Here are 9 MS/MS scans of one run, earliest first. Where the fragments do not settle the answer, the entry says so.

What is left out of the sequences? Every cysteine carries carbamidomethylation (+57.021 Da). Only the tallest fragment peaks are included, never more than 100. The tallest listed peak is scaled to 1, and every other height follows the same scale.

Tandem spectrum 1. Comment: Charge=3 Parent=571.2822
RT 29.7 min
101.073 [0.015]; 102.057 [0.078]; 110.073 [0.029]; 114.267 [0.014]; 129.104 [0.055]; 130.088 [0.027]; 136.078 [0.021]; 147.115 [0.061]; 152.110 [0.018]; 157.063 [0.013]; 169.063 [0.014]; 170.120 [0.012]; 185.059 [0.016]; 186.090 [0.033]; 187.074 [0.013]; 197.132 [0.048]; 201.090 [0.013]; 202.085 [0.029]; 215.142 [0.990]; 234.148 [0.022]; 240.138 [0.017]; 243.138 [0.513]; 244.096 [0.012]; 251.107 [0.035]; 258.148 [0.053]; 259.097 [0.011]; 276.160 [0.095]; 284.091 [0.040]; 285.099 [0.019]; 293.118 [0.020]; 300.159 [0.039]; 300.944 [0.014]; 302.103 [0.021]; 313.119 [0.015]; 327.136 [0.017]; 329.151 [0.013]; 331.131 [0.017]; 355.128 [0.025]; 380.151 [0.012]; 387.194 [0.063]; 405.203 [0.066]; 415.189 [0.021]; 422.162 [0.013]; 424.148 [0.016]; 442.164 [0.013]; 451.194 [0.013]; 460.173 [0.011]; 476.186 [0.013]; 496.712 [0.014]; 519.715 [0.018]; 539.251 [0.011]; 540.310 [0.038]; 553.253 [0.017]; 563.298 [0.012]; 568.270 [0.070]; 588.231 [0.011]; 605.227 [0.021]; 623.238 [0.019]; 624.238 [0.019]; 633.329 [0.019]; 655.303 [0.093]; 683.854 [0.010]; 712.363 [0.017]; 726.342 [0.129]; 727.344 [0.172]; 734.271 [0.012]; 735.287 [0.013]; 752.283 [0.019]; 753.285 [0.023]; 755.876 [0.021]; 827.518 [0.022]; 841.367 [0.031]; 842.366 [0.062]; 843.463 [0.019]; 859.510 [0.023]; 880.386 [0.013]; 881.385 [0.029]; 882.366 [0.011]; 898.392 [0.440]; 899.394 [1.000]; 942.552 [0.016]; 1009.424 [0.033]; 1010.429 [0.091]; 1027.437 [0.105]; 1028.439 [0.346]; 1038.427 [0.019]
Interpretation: SNSGTCYN(deam)QRPIVSK
Confidence: 95%
Could also be: n/a
Measured neutral mass: 1710.825 Da
Peaks accounted for: Q immonium (101.073); y1-H2O (129.104); y1-NH3 (130.088); Y immonium (136.078); y1 (147.115); b2-NH3 (185.059); b2 (202.085); y4-NH3++ (215.142); y2 (234.148); y10++ (633.329); y11++ (683.854); y12++ (712.363); b7-H2O (752.283); y13++ (755.876); y7 (827.518); y8 (942.552)

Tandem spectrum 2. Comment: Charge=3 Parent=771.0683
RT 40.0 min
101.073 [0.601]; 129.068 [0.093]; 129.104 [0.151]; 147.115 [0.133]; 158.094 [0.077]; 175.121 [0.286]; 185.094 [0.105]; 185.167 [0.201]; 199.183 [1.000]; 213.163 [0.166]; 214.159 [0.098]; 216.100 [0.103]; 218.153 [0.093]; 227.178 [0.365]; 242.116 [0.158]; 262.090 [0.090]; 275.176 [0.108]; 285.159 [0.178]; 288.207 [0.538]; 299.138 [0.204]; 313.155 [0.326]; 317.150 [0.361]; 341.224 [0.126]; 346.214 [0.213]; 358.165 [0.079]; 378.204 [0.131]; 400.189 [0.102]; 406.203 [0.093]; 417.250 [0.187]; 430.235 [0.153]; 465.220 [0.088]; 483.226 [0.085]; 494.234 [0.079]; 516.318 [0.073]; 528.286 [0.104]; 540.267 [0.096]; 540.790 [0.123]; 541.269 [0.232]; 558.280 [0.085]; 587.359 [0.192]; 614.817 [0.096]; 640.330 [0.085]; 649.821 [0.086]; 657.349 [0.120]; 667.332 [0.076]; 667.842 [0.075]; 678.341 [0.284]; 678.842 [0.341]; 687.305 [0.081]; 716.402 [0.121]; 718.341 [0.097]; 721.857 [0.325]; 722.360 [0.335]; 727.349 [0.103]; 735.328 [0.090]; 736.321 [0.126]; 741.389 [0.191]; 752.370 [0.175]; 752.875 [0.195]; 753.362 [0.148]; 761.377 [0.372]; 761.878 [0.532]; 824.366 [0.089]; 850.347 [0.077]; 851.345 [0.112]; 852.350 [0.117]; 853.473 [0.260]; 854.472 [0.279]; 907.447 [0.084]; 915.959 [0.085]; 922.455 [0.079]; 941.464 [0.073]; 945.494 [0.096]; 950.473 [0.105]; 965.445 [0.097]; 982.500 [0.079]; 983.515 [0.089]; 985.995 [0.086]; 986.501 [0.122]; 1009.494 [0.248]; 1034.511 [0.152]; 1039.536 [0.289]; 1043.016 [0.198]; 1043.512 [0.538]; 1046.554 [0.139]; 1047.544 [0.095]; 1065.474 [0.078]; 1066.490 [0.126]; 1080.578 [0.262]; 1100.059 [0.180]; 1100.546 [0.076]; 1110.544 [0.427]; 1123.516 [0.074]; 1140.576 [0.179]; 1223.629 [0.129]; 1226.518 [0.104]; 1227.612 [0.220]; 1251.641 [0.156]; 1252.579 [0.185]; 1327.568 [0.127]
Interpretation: IINAS(-h2o)SQAGHVGNPELTVYSGSK
Confidence: 75%
Could also be: IINASS(-h2o)QAGHVGNPELTVYSGSK (confidence 15%)
The peaks do not settle the modification site.
Measured neutral mass: 2310.183 Da
Peaks accounted for for the leading candidate: Q immonium (101.073); y1-H2O (129.104); y1 (147.115); a2 (199.183); b2 (227.178); b3 (341.224); y4 (378.204); y10++ (540.790); y5 (541.269); y7 (741.389); y8 (854.472); y18-NH3++ (907.447); y18++ (915.959); y19-H2O++ (941.464); y19++ (950.473); y9 (983.515); y20++ (985.995); y20++ iso1 (986.501); y21-NH3++ (1034.511); b21++ (1039.536); y21++ (1043.016); y10 (1080.578); y12 (1251.641)

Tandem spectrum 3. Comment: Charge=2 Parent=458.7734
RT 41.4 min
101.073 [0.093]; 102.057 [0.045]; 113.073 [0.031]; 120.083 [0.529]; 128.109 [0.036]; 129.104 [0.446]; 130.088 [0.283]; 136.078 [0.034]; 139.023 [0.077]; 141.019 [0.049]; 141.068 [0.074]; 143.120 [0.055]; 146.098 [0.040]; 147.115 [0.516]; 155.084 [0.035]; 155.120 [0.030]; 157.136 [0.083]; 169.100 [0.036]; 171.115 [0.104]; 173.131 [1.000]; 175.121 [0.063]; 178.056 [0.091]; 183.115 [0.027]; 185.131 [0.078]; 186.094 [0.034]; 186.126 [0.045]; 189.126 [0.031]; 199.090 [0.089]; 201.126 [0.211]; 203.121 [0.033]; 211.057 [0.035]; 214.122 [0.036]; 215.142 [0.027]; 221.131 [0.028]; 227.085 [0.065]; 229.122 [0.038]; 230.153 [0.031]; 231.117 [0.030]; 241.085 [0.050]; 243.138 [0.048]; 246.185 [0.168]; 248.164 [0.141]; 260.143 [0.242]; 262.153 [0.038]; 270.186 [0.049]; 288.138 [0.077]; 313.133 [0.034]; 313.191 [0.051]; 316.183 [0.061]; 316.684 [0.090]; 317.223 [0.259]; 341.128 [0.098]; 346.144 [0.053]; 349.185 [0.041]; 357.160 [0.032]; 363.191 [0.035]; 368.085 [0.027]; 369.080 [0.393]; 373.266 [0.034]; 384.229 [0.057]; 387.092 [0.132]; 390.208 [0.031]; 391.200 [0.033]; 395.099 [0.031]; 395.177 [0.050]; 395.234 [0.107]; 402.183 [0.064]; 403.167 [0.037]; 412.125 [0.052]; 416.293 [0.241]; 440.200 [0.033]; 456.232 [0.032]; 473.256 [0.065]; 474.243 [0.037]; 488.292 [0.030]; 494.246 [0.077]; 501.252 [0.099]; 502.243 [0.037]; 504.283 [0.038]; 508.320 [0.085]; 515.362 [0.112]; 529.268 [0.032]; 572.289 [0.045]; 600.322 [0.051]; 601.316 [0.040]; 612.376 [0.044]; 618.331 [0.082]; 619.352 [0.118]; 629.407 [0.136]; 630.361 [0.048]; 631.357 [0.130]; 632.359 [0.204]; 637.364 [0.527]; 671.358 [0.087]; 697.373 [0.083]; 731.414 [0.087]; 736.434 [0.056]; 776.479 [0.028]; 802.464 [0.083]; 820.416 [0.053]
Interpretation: GT(-h2o)FNVVAVK
Confidence: 90%
Could also be: n/a
Measured neutral mass: 915.532 Da
Peaks accounted for: a2 (113.073); F immonium (120.083); y1-H2O (129.104); y1-NH3 (130.088); b2 (141.068); y1 (147.115); y2 (246.185); a3 (260.143); int. VVA (270.186); b3 (288.138); int. NVV (313.191); y3 (317.223); int. NVVA (384.229); b4 (402.183); y4 (416.293); a5 (473.256); b5 (501.252); y5 (515.362); b6 (600.322); y6-NH3 (612.376); y6 (629.407); b7 (671.358); y7 (776.479)

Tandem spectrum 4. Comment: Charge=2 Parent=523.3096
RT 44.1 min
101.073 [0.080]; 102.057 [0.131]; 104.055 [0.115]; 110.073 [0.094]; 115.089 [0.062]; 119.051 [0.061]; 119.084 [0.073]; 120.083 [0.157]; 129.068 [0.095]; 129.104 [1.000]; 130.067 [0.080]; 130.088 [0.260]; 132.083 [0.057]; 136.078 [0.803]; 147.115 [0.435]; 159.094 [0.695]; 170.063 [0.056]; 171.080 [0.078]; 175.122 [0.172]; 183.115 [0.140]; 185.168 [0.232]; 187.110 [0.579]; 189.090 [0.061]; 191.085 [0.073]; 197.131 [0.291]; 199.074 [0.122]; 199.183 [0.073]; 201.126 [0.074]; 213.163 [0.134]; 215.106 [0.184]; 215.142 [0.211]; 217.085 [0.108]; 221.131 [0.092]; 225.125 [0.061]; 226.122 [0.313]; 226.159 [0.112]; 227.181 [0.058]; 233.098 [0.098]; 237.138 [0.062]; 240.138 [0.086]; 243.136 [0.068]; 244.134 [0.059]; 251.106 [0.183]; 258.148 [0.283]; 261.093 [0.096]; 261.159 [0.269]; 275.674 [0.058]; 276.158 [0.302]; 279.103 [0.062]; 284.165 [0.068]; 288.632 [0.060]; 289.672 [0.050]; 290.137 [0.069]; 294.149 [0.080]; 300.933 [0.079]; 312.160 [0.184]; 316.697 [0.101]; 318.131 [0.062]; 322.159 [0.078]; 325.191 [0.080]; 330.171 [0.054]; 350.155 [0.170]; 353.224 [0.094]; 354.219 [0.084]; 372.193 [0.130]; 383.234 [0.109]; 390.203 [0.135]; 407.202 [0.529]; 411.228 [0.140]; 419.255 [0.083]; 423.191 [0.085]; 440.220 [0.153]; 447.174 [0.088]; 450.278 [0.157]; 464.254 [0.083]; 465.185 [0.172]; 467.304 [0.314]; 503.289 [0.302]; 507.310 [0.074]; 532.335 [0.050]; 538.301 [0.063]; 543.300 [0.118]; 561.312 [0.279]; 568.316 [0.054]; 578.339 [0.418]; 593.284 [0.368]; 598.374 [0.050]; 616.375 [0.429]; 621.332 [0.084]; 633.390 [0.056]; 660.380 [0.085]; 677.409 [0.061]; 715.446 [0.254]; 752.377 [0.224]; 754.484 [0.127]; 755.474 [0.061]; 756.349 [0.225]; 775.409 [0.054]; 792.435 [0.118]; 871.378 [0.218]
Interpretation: ESIVLLENK picked at isotope +1
Confidence: 99%
Could also be: n/a
Measured neutral mass: 1044.605 Da (M+1 peak)
Peaks accounted for: a1 (102.057); y1-H2O (129.104); y1-NH3 (130.088); y1 (147.115); a2 (189.090); b2-H2O (199.074); b2 (217.085); y2-NH3 (244.134); y2 (261.159); b3-H2O (312.160); b3 (330.171); y3-H2O (372.193); y3 (390.203); b4-H2O (411.228); y4 (503.289); y5 (616.375); y6 (715.446)

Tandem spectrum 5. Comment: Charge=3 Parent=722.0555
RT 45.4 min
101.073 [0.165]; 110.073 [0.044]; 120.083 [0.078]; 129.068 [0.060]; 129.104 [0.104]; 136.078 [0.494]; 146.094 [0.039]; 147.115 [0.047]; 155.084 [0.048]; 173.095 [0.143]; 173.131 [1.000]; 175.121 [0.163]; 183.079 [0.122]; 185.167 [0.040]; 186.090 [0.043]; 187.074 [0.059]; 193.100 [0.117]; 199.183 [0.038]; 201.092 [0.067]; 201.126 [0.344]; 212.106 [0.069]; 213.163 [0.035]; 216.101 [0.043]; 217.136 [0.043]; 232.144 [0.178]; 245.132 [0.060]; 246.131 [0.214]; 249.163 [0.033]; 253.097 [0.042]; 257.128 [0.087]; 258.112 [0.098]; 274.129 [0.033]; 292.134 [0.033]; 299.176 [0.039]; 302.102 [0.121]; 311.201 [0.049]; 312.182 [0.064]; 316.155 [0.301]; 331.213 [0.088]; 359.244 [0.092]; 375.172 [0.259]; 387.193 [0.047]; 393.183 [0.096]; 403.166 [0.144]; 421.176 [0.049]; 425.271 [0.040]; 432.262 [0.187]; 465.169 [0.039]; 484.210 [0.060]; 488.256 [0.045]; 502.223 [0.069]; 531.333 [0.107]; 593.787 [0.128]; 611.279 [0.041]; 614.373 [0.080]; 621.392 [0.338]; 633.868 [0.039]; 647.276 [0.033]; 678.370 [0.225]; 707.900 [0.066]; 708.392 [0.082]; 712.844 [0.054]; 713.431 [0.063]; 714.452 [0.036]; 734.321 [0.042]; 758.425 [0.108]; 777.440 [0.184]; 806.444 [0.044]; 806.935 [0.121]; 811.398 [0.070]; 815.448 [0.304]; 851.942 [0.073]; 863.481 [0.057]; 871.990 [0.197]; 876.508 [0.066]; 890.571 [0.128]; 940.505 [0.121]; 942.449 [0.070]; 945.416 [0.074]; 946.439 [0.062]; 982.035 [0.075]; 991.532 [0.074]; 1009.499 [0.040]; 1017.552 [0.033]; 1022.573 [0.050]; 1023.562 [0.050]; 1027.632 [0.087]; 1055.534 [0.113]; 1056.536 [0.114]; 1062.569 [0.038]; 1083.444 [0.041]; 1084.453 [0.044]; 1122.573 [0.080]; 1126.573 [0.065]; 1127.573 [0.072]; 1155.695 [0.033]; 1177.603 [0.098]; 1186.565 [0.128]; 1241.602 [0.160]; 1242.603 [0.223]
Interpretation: EAGYINTMQQHGLVPVIHR picked at isotope +1
Confidence: 99%
Could also be: n/a
Measured neutral mass: 2163.145 Da (M+1 peak)
Peaks accounted for: Q immonium (101.073); H immonium (110.073); Y immonium (136.078); a2 (173.095); y1 (175.121); b2-H2O (183.079); b2 (201.092); b3 (258.112); int. AGY (292.134); y5++ (311.201); y2 (312.182); a4 (393.183); b4-H2O (403.166); b4 (421.176); y3 (425.271); y5 (621.392); y11-NH3++ (633.868); y12++ (707.900); y13++ (758.425); y14-H2O++ (806.444); y14-NH3++ (806.935); b15-H2O++ (811.398); y14++ (815.448); y15-NH3++ (863.481); y15++ (871.990); y8 (890.571); y17++ (982.035); y18++ (1017.552); y9 (1027.632); y10 (1155.695)

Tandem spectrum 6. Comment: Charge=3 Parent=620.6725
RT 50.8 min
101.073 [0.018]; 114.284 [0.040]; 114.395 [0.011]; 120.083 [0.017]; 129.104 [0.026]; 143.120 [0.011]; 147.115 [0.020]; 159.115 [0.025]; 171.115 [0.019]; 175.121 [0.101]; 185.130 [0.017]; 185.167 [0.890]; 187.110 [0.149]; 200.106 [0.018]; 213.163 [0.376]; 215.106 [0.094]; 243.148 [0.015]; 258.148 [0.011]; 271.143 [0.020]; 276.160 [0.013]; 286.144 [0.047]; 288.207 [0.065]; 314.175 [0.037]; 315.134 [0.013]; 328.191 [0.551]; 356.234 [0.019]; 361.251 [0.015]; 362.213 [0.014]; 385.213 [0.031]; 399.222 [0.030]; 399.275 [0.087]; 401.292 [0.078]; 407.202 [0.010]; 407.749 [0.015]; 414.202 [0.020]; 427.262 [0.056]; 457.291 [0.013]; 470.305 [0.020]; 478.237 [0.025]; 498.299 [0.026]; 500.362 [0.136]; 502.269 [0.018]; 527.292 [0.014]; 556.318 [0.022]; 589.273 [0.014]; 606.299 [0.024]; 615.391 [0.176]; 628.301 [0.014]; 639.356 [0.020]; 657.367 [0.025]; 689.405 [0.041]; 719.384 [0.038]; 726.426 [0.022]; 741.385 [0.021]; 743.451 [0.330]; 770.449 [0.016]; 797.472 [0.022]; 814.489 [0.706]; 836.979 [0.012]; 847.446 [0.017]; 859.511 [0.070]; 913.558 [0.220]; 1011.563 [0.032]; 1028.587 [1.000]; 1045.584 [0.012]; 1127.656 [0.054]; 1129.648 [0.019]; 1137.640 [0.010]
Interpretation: KNELATLNQQIQAMEK picked at isotope +1
Confidence: 90%
Could also be: n/a
Measured neutral mass: 1858.996 Da (M+1 peak)
Peaks accounted for: Q immonium (101.073); y1-H2O (129.104); y1 (147.115); b2 (243.148); y2-H2O (258.148); y2 (276.160); y3 (407.202); y4 (478.237); b5 (556.318); y5-NH3 (589.273); y5 (606.299); b6-H2O (639.356); b6 (657.367); y6 (719.384); b7 (770.449); y7 (847.446)

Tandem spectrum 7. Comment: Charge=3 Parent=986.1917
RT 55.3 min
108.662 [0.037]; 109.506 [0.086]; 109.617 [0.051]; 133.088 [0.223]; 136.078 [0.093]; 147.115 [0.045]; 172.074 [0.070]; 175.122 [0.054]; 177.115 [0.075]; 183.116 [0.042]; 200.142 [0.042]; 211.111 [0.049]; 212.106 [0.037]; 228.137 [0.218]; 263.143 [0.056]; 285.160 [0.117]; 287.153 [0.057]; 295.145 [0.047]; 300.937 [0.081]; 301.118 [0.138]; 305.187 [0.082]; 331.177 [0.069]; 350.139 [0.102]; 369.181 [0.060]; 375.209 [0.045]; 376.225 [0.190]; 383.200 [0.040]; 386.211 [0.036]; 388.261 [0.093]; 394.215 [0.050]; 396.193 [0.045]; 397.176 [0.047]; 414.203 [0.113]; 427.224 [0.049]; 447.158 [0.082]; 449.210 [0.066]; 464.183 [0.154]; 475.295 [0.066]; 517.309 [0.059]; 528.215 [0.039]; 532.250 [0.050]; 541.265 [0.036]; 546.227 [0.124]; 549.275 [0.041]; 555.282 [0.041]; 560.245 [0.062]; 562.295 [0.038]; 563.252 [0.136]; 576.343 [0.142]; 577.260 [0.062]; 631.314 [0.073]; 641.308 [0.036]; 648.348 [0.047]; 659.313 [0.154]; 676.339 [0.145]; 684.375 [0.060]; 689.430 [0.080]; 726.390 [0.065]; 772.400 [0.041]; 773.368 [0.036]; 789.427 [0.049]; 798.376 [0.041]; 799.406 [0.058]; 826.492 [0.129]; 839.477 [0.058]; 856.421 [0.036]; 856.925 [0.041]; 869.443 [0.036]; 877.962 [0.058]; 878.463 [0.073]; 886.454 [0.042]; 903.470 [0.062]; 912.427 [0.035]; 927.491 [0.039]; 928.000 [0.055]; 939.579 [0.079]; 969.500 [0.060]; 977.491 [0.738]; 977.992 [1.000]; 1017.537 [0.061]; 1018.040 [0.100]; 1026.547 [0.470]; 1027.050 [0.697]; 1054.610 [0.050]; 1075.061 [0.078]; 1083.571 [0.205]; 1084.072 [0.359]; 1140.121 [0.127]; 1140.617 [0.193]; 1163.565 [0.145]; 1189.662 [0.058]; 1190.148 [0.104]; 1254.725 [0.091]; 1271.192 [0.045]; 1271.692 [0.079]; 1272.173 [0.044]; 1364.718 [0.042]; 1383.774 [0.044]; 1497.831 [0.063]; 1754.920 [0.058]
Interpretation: INGEYVINPTVEQNELSDIHLTVAGTK picked at isotope +2
Confidence: 98%
Could also be: n/a
Measured neutral mass: 2955.553 Da (M+2 peak)
Peaks accounted for: Y immonium (136.078); y1 (147.115); int. NG (172.074); a2 (200.142); b2-NH3 (211.111); int. NP (212.106); b2 (228.137); int. YV (263.143); b3 (285.160); int. NGE (301.118); y3 (305.187); int. GEY (350.139); y4 (376.225); a4 (386.211); b4-H2O (396.193); b4-NH3 (397.176); b4 (414.203); int. PTVE (427.224); int. GEYV (449.210); int. NGEY (464.183); y5 (475.295); int. PTVEQ (555.282); b5-NH3 (560.245); y6 (576.343); a6 (648.348); b6-NH3 (659.313); b6 (676.339); y7 (689.430); b7-NH3 (772.400); b7 (789.427); y8 (826.492); y16-NH3++ (869.443); y16++ (877.962); y16++ iso1 (878.463); b8 (903.470); y17++ (927.491); y17++ iso1 (928.000); y9 (939.579); y18-NH3++ (969.500); y19-H2O++ (1017.537); y19-NH3++ (1018.040); y19++ (1026.547); y19++ iso1 (1027.050); y10 (1054.610); y20-NH3++ (1075.061); y20++ (1083.571); y20++ iso1 (1084.072); y21++ (1140.121); y21++ iso1 (1140.617); y12 (1254.725); y23++ (1271.192); y23++ iso1 (1271.692); y13 (1383.774); y16 (1754.920)

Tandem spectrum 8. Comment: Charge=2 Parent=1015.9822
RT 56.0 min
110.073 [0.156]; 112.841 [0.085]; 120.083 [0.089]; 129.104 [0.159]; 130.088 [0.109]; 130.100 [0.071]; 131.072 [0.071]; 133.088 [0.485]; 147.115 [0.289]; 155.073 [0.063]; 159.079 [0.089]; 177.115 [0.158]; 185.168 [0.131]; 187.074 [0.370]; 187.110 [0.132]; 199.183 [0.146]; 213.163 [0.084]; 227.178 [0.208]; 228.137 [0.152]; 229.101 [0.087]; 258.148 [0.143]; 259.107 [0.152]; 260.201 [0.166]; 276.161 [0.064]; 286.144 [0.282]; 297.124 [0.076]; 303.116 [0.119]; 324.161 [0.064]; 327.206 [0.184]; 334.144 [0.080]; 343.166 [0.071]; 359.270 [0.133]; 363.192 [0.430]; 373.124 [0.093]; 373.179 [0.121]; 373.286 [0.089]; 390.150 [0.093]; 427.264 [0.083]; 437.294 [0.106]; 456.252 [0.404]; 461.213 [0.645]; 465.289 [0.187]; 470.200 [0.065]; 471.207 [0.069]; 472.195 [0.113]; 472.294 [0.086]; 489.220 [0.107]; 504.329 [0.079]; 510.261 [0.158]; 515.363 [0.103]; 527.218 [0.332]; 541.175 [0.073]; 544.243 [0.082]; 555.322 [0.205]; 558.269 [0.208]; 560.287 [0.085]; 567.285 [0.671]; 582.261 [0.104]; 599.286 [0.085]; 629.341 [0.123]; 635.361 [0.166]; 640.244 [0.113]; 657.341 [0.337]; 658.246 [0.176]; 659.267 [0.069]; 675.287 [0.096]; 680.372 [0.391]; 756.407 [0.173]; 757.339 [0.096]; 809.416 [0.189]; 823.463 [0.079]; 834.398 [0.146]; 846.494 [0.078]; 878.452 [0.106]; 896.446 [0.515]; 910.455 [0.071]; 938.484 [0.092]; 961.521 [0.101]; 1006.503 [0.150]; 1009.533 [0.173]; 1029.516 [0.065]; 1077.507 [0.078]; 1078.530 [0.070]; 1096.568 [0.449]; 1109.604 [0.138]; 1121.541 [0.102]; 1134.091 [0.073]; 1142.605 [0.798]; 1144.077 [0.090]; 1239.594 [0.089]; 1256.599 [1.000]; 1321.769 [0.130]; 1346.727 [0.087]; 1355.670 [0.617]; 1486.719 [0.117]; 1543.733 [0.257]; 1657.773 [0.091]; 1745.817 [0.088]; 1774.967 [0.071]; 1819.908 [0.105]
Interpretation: GEVSNGMVCSLSELGFSEK picked at isotope +1
Confidence: 99%
Could also be: n/a
Measured neutral mass: 2029.950 Da (M+1 peak)
Peaks accounted for: F immonium (120.083); y1-H2O (129.104); y1-NH3 (130.088); y1 (147.115); a2 (159.079); b2 (187.074); int. VS (187.110); a3 (258.148); int. SNG (259.107); y2 (276.161); b3 (286.144); int. NGM (303.116); y3 (363.192); b4 (373.179); int. SNGM (390.150); b5-NH3 (470.200); y4 (510.261); b6-NH3 (527.218); b6 (544.243); y5 (567.285); b7 (675.287); y6 (680.372); y7 (809.416); y8 (896.446); y9 (1009.533); y10 (1096.568); y11 (1256.599); y12 (1355.670); y13 (1486.719); y14 (1543.733); y15 (1657.773)

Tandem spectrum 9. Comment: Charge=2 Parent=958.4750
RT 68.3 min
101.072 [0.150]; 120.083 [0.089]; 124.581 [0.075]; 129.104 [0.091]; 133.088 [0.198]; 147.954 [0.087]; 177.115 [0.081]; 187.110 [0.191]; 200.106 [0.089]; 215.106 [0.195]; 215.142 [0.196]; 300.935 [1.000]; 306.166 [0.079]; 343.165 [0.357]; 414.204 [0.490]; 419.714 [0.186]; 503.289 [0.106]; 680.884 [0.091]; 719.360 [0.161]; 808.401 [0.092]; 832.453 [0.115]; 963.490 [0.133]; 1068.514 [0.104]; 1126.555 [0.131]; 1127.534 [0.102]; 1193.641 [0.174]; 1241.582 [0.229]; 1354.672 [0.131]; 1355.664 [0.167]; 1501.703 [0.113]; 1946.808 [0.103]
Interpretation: DVQAFLDYMLTDEVQK picked at isotope +1
Confidence: 99%
Could also be: n/a
Measured neutral mass: 1914.935 Da (M+1 peak)
Peaks accounted for: Q immonium (101.072); F immonium (120.083); y1-H2O (129.104); a2 (187.110); int. QA (200.106); b2 (215.106); int. LT (215.142); b3 (343.165); b4 (414.204); y4 (503.289); y6 (719.360); y7 (832.453); y8 (963.490); y9 (1126.555); y10 (1241.582); y11 (1354.672); y11 iso1 (1355.664)

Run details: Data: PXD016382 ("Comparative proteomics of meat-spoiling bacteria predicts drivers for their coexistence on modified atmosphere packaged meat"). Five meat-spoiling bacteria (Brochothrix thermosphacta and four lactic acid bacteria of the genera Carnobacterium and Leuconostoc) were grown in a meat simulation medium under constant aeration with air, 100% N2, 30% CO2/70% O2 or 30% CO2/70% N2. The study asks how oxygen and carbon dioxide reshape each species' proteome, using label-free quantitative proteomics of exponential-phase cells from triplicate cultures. Sample details: material: bacterial cells; medium: meat simulation medium; time: exponential growth phase. Proteolytic enzyme: trypsin. MS instrument: Q Exactive HF-X | fragmentation: HCD.